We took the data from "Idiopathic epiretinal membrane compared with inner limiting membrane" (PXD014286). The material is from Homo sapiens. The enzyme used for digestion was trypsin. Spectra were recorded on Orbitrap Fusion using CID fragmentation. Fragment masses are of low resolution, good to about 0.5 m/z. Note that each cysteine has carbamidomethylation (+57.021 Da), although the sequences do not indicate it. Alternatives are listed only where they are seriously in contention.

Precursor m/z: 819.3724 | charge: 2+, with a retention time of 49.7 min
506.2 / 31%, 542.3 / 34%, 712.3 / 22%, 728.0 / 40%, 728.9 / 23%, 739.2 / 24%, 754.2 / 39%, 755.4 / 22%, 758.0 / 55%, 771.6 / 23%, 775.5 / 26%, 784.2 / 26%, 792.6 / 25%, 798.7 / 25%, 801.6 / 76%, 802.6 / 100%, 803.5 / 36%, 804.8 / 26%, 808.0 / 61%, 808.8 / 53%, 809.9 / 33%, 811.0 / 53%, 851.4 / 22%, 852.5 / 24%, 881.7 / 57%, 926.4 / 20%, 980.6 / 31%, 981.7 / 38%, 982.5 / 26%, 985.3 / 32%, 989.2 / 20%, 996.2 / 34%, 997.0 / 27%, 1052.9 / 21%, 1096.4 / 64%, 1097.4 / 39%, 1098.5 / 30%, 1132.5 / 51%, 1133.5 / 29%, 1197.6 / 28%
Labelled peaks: y(5) at 542.3, y(10) at 985.3, y(11) at 1132.5, b(5) at 506.2, b(9) at 926.4, b(11) at 1096.4, b(12) at 1197.6, y(7) or a(7) at 712.3, b(11) isotope at 1097.4, y(11) isotope at 1133.5
Putative peptide: DYAGVFSDAGLTFTSS
Probability correct: 55%
Neutral mass: 1636.730 Da